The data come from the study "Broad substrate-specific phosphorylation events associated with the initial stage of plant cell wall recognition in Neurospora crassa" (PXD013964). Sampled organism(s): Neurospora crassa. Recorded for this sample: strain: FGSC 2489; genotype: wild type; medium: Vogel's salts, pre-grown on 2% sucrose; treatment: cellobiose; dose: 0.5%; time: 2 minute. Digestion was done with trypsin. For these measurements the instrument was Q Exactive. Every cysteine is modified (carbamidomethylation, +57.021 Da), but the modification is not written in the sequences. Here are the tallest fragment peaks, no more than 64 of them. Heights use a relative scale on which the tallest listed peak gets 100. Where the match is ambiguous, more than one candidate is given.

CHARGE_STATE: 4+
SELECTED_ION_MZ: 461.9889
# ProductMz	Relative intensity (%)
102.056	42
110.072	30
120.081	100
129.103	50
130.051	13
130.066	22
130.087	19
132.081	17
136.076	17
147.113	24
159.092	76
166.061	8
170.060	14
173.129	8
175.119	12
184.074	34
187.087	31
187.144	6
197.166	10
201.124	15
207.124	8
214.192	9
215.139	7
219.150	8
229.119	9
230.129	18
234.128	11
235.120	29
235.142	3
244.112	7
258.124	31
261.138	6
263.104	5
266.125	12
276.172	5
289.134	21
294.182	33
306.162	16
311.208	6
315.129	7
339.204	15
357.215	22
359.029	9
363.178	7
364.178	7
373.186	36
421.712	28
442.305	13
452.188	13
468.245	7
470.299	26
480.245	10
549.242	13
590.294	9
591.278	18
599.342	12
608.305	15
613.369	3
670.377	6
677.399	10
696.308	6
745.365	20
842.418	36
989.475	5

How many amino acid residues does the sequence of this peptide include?
Peptide length = 15 residues.

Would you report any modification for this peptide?
No, nothing to report.

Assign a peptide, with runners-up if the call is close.
KLDLEAWFPHQGEFK
Conf.: 99%

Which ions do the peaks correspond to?
mz,ion
102.056,immonium E
110.072,immonium H
120.081,immonium F
129.103,y1-H2O
130.087,y1-NH3
147.113,y1
159.092,immonium W
201.124,internal-LD-CO
207.124,internal-PH-CO
214.192,a2
229.119,internal-LD
230.129,internal-AW-CO
235.120,internal-PH
258.124,internal-AW
266.125,internal-HQ
276.172,y2-H2O
294.182,y2
315.129,internal-QGE
339.204,b3-H2O
357.215,b3
363.178,internal-PHQ
364.178,y6-H2O++
373.186,y6++
421.712,y7++
442.305,a4
452.188,internal-HQGE
470.299,b4
480.245,y4
549.242,internal-PHQGE
590.294,y5-H2O
591.278,y5-NH3
599.342,b5
608.305,y5
670.377,b6
696.308,internal-PHQGEF
745.365,y6
842.418,y7